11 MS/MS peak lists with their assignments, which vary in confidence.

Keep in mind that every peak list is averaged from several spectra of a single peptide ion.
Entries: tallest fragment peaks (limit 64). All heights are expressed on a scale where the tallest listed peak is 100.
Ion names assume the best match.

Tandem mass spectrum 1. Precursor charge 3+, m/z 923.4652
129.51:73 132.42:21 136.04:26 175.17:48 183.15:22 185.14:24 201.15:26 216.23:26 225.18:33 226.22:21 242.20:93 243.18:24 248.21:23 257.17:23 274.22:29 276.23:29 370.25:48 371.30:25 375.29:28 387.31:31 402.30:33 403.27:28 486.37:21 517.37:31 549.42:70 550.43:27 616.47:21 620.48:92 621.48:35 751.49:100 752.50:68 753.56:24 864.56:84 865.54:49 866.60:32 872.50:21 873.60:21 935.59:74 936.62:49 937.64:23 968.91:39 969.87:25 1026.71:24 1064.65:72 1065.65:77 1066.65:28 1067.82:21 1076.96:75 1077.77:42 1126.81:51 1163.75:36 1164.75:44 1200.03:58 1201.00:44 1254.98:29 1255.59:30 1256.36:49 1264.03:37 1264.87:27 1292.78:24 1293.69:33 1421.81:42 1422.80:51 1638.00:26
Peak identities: 175.17 [y1] | 225.18 [b2-NH3] | 242.20 [b2] | 257.17 [y2-NH3] | 274.22 [y2] | 370.25 [b3] | 517.37 [b4] | 550.43 [y4] | 616.47 [b5] | 751.49 [y20^3+] | 752.50 [y6] | 753.56 [y6 isotope] | 865.54 [y7] | 866.60 [y7 isotope] | 872.50 [b8-NH3] | 936.62 [y8] | 937.64 [y8 isotope] | 968.91 [y17^2+] | 1026.71 [y18^2+] | 1065.65 [y9] | 1066.65 [y9 isotope] | 1076.96 [y19^2+] | 1126.81 [y20^2+] | 1164.75 [y10] | 1200.03 [y21^2+] | 1264.03 [y22^2+] | 1293.69 [y11] | 1422.80 [y12] | 1638.00 [y14]
Best match: LQQFVTDGELSKEEVEALMAFQ(+0.98)VR
Reliability: 99%
Formula: C122H194N30O41S; Monoisotopic mass: 2767.3738 Da; Explained intensity: 49%

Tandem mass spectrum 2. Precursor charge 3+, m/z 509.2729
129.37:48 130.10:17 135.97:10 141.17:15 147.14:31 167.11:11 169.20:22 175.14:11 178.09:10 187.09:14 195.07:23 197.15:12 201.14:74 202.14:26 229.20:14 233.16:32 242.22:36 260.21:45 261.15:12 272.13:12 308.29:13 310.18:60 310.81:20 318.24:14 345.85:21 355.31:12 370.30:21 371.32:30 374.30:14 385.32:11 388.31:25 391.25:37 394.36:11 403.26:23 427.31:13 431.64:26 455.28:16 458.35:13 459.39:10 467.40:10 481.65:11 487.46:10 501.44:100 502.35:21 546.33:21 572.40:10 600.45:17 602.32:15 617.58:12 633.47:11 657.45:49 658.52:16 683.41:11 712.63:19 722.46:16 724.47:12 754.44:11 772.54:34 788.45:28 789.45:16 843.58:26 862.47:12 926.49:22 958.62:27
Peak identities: 147.14 [y1] | 233.16 [a2] | 242.22 [y2-H2O] | 260.21 [y2] | 318.24 [b3] | 370.30 [y3-H2O] | 371.32 [y3-NH3] | 388.31 [y3] | 427.31 [a4] | 455.28 [b4] | 501.44 [y4] | 502.35 [y4 isotope] | 600.45 [y5] | 633.47 [y12^2+] | 657.45 [y6] | 658.52 [y6 isotope] | 683.41 [b6] | 754.44 [b7] | 772.54 [y7] | 843.58 [y8] | 926.49 [b9] | 958.62 [y9]
Best match: M(+15.99)LGHIDADGVLQLK
Reliability: 99%
Formula: C66H112N18O21S; Monoisotopic mass: 1524.7970 Da; Explained intensity: 43%

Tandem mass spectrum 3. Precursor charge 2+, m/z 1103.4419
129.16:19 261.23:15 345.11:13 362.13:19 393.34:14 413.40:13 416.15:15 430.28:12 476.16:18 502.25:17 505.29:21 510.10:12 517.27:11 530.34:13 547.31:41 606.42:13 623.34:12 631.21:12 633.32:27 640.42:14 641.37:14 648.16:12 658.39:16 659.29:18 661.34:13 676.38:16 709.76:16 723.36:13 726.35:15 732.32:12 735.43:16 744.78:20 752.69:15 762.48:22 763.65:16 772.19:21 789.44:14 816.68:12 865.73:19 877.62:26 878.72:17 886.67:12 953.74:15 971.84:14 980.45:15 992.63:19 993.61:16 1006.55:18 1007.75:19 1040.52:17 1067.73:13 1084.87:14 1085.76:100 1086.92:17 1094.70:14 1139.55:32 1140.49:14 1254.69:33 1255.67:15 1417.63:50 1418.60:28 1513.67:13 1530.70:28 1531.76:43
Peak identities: 129.16 [y1-H2O] | 261.23 [y2] | 362.13 [b3] | 476.16 [b4] | 505.29 [y4] | 530.34 [b5-NH3] | 547.31 [b5] | 633.32 [y5] | 648.16 [a6] | 658.39 [b6-H2O] | 659.29 [b6-NH3] | 676.38 [b6] | 762.48 [y6] | 772.19 [b7-NH3] | 789.44 [b7] | 877.62 [y7] | 878.72 [y7 isotope] | 980.45 [y16^2+] | 992.63 [y8] | 1094.70 [precursor-H2O^2+] | 1139.55 [y9] | 1140.49 [y9 isotope] | 1254.69 [y10] | 1255.67 [y10 isotope] | 1417.63 [y11] | 1418.60 [y11 isotope] | 1513.67 [y12-NH3] | 1530.70 [y12]
Best match: MDDNAELYDFDDEKDENK
Reliability: 99%
Formula: C91H132N22O40S; Monoisotopic mass: 2204.8692 Da; Explained intensity: 48%

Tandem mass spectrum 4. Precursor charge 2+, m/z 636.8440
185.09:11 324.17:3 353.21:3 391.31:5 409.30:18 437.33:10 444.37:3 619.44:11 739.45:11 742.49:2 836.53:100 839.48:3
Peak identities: 185.09 [a2] | 324.17 [b6^2+] | 409.30 [a4] | 437.33 [b4] | 619.44 [a6] | 739.45 [y7] | 836.53 [y8]
Best match: LVSHPIAAHDGR
Reliability: 90%
Formula: C55H89N19O16; Monoisotopic mass: 1271.6735 Da; Explained intensity: 92%

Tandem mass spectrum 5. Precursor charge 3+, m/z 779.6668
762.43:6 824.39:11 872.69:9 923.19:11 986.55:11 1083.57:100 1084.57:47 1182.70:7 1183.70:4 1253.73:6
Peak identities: 872.69 [y16^2+] | 923.19 [y17^2+] | 986.55 [y9] | 1083.57 [y10] | 1182.70 [y11] | 1183.70 [y11 isotope] | 1253.73 [y12]
Best match: M(+15.99)DTETMETEAVPHDSSDANIK
Reliability: 55%
Also possible: MDTETM(+15.99)ETEAVPHDSSDANIK (prob. 30%)
Too few site-determining ions to place the modification firmly.

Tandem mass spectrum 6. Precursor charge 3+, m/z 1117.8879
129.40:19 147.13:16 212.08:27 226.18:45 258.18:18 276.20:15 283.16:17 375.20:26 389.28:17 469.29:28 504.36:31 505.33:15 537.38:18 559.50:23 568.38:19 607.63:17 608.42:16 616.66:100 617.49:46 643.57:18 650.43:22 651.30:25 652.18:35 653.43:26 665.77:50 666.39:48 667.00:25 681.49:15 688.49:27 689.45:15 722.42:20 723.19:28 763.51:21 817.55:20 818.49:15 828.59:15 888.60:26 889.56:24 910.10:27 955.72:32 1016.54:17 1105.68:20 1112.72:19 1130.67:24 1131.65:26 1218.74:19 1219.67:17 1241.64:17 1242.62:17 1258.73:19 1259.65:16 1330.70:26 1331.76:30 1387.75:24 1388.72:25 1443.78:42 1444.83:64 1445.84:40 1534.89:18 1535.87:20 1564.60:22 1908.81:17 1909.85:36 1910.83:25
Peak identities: 147.13 [y1] | 226.18 [b2] | 258.18 [y2-H2O] | 276.20 [y2] | 283.16 [b3] | 389.28 [y3] | 469.29 [b5] | 504.36 [y4] | 559.50 [b11^2+] | 568.38 [b6] | 616.66 [b12^2+] | 653.43 [a7] | 665.77 [b13^2+] | 681.49 [b7] | 688.49 [y6] | 689.45 [y6 isotope] | 722.42 [b14^2+] | 817.55 [y7] | 888.60 [y8] | 1016.54 [y9] | 1130.67 [y10] | 1241.64 [y11-NH3] | 1258.73 [y11] | 1259.65 [y11 isotope] | 1330.70 [b13] | 1387.75 [y12] | 1388.72 [y12 isotope] | 1443.78 [b14] | 1534.89 [y13]
Best match: PQGGEVLLGEHNVLPNYFEQNQAEALDLEK
Reliability: 99%
Formula: C148H227N39O50; Monoisotopic mass: 3350.6419 Da; Explained intensity: 46%

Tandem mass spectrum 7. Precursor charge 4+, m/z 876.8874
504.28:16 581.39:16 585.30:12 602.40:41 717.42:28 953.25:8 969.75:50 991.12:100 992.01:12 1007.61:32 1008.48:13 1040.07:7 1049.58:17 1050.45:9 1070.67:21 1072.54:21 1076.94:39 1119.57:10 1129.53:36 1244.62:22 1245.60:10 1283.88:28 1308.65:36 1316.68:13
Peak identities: 585.30 [y6-NH3] | 602.40 [y6] | 717.42 [y7] | 991.12 [y27^3+] | 1007.61 [y19^2+] | 1049.58 [b18^2+] | 1076.94 [y29^3+] | 1119.57 [b9] | 1129.53 [y21^2+] | 1308.65 [y12]
Best match: LYEEPKDPM(+15.99)QDELGNQGHVSM(+15.99)NNEDVGGQNK
Reliability: 90%
Formula: C143H222N42O57S2; Monoisotopic mass: 3503.5205 Da; Explained intensity: 59%

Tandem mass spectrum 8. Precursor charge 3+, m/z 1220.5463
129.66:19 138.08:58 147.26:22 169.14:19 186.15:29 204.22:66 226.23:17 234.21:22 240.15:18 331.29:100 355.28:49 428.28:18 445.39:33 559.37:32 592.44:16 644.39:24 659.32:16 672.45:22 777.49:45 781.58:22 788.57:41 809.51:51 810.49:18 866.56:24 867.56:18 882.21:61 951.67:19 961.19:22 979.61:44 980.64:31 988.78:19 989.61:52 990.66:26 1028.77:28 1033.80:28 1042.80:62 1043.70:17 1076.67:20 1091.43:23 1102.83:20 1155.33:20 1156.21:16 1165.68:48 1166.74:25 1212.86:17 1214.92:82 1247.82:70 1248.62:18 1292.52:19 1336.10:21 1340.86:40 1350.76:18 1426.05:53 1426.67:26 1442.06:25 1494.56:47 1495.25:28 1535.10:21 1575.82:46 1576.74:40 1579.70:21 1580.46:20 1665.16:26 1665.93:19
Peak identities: 147.26 [y1] | 169.14 [b2] | 234.21 [y2] | 240.15 [b3] | 331.29 [y3] | 355.28 [b4] | 428.28 [y4-NH3] | 445.39 [y4] | 559.37 [b6] | 592.44 [y5] | 672.45 [b7] | 777.49 [y7] | 788.57 [y14^2+] | 809.51 [b8] | 810.49 [b8 isotope] | 866.56 [b9] | 979.61 [b10] | 980.64 [b10 isotope] | 989.61 [y9] | 990.66 [y9 isotope] | 1042.80 [b19^2+] | 1076.67 [y10] | 1091.43 [b20^2+] | 1102.83 [y29^3+] | 1165.68 [b11] | 1166.74 [b11 isotope] | 1212.86 [b22^2+] | 1214.92 [precursor-H2O^3+] | 1292.52 [b23^2+] | 1336.10 [b24^2+] | 1350.76 [y12] | 1426.05 [y25^2+] | 1442.06 [b26^2+] | 1494.56 [y26^2+] | 1535.10 [b28^2+] | 1575.82 [y14] | 1576.74 [y14 isotope] | 1579.70 [y28^2+] | 1665.16 [b30^2+]
Best match: PAADFGIHGLWPN(+0.98)RDDGTYPQNC(+57.02)SPDNAFNPSK
Reliability: 80%
Also possible: PAADFGIHGLWPNRDDGTYPQ(+0.98)NC(+57.02)SPDNAFNPSK (prob. 15%); PAADFGIHGLWPNRDDGTYPQN(+0.98)C(+57.02)SPDNAFNPSK (prob. 5%)
Too few site-determining ions to place the modification firmly.

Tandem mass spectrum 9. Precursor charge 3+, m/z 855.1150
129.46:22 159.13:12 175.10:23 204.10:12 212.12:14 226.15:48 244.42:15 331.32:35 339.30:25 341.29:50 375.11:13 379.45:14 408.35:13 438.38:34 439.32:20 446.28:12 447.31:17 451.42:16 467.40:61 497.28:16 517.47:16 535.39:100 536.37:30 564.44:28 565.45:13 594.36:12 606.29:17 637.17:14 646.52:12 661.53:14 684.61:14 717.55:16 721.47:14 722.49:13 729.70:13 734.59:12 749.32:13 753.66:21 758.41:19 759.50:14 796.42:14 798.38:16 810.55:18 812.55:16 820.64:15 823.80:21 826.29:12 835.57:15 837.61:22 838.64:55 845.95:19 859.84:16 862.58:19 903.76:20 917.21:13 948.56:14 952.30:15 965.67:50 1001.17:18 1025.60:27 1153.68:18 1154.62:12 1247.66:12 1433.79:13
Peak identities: 226.15 [b2] | 331.32 [b6^2+] | 339.30 [b3] | 341.29 [y3] | 438.38 [y4] | 467.40 [b4] | 517.47 [y5-H2O] | 535.39 [y5] | 536.37 [y5 isotope] | 564.44 [b5] | 565.45 [b5 isotope] | 606.29 [y6] | 661.53 [b6] | 734.59 [y7] | 758.41 [b7] | 837.61 [b8-H2O] | 862.58 [y8] | 903.76 [y16^2+] | 952.30 [y17^2+] | 1025.60 [y9] | 1153.68 [y10] | 1154.62 [y10 isotope]
Best match: PQIQPPPPPTQTQQYQQAPPPPK
Reliability: 99%
Formula: C117H179N31O34; Monoisotopic mass: 2562.3231 Da; Explained intensity: 47%

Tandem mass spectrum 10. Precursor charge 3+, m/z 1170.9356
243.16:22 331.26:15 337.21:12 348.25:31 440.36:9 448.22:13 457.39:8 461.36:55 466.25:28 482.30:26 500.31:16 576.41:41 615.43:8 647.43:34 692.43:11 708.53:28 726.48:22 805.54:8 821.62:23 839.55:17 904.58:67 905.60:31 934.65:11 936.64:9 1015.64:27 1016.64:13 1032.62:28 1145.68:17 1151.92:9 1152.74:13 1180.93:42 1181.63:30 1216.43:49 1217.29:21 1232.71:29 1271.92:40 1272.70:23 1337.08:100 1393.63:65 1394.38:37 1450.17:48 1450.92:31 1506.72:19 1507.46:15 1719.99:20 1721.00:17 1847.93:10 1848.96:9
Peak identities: 243.16 [b2] | 331.26 [y3-NH3] | 348.25 [y3] | 461.36 [y4] | 482.30 [b4-H2O] | 500.31 [b4] | 576.41 [y5] | 647.43 [y6] | 692.43 [y19^3+] | 708.53 [b6-H2O] | 726.48 [b6] | 821.62 [b7-H2O] | 839.55 [b7] | 904.58 [y9] | 905.60 [y9 isotope] | 934.65 [b8-H2O] | 1015.64 [y10-NH3] | 1016.64 [y10-NH3 isotope] | 1032.62 [y10] | 1145.68 [y11] | 1151.92 [y21^2+ or b10] | 1180.93 [y22^2+] | 1216.43 [y23^2+] | 1232.71 [y12] | 1337.08 [y25^2+] | 1393.63 [y26^2+] | 1450.17 [y27^2+] | 1506.72 [y28^2+] | 1719.99 [y16] | 1721.00 [y16 isotope] | 1847.93 [y17] | 1848.96 [y17 isotope]
Best match: QNEQLLILQAGLDNLKDENESLQGSLADLNSK
Reliability: 99%
Formula: C148H248N42O56; Monoisotopic mass: 3509.7849 Da; Explained intensity: 76%

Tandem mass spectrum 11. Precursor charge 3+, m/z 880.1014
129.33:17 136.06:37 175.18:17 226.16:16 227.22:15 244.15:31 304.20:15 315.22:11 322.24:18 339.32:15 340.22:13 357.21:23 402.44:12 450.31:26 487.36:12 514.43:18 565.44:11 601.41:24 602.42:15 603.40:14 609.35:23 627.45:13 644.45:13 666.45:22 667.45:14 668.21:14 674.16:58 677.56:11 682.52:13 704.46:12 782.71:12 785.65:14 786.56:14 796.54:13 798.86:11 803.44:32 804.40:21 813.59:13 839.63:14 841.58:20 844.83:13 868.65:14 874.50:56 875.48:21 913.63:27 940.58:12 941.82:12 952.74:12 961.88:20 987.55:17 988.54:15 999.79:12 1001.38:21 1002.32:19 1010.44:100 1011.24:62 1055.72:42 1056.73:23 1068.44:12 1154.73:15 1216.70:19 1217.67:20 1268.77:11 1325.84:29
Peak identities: 175.18 [y1] | 226.16 [b2-H2O] | 244.15 [b2] | 304.20 [y2-H2O] | 322.24 [y2] | 339.32 [b3-H2O] | 357.21 [b3] | 402.44 [y6^2+] | 450.31 [y3] | 565.44 [y4] | 601.41 [b5-H2O] | 609.35 [y10^2+ or y16^3+] | 666.45 [y5] | 674.16 [y18^3+] | 785.65 [y14-H2O^2+] | 803.44 [y6] | 804.40 [y6 isotope] | 874.50 [y7] | 875.48 [y7 isotope] | 913.63 [y16^2+] | 987.55 [y8] | 1010.44 [y18^2+] | 1217.67 [y10]
Best match: QDLFDPPHTSAIVTQ(+0.98)LAHTDQFR
Reliability: 99%
Formula: C117H176N32O38; Monoisotopic mass: 2637.2823 Da; Explained intensity: 47%

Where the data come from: Organism(s): Zea mays. The fragments were produced by HCD. Expect fragment mass errors of up to 0.5 m/z.